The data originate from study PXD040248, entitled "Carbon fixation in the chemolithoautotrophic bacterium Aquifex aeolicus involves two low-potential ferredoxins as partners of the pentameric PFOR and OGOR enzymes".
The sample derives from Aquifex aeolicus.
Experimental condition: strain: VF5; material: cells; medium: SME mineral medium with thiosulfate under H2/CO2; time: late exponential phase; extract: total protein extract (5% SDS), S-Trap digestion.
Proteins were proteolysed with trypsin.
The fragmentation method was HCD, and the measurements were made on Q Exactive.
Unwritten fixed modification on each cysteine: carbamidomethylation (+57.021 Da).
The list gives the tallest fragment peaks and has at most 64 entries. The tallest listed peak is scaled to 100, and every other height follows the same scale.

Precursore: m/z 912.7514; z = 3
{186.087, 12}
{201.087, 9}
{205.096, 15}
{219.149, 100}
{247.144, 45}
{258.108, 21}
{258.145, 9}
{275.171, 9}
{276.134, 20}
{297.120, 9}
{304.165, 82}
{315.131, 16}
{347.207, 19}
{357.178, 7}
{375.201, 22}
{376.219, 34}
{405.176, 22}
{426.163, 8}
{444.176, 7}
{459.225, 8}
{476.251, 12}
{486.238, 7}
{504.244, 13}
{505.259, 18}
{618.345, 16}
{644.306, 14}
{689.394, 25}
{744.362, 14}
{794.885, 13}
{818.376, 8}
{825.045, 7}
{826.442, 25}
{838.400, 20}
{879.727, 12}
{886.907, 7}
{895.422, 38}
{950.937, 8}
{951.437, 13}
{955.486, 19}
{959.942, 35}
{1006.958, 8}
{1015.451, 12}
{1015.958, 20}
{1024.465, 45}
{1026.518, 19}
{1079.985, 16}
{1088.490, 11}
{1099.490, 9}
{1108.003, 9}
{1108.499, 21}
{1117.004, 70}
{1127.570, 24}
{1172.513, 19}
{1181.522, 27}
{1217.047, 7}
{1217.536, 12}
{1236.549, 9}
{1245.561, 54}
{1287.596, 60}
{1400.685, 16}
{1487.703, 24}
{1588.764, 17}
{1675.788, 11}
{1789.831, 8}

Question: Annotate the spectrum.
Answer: {"y2": 275.171, "y3": 376.219, "y4": 505.259, "y5": 618.345, "y7": 826.442, "y8": 955.486, "y9": 1026.518, "y10": 1127.570, "y11": 1287.596, "y11^2+": 644.306, "y12": 1400.685, "y13": 1487.703, "y13^2+": 744.362, "y14": 1588.764, "y14^2+": 794.885, "y15": 1675.788, "y15^2+": 838.400, "y16": 1789.831, "y16^2+": 895.422, "y17^2+": 959.942, "y18^2+": 1024.465, "y19^2+": 1088.490, "y20^2+": 1117.004, "y21^2+": 1181.522, "y22^2+": 1217.047, "y23^2+": 1245.561, "y24^3+": 879.727, "b2": 247.144, "b3": 304.165, "b4": 375.201, "b5": 504.244, "b8": 818.376, "y2-NH3": 258.145, "y16-NH3^2+": 886.907, "y17-H2O^2+": 950.937, "y17-NH3^2+": 951.437, "y18-NH3^2+": 1015.958, "y19-NH3^2+": 1079.985, "y20-NH3^2+": 1108.499, "y23-H2O^2+": 1236.549, "b5-H2O": 486.238, "b22-NH3^2+": 1172.513, "a2": 219.149, "a4": 347.207, "a5": 476.251, "int GQ": 186.087, "int AE": 201.087, "int FG": 205.096, "int QE": 258.108, "int FGA": 276.134, "int EGQ-H2O": 297.120, "int EGQ": 315.131, "int FGAE": 405.176}

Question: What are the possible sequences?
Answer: VFGAEGQEENSTSICTAEHALETQK (0.99)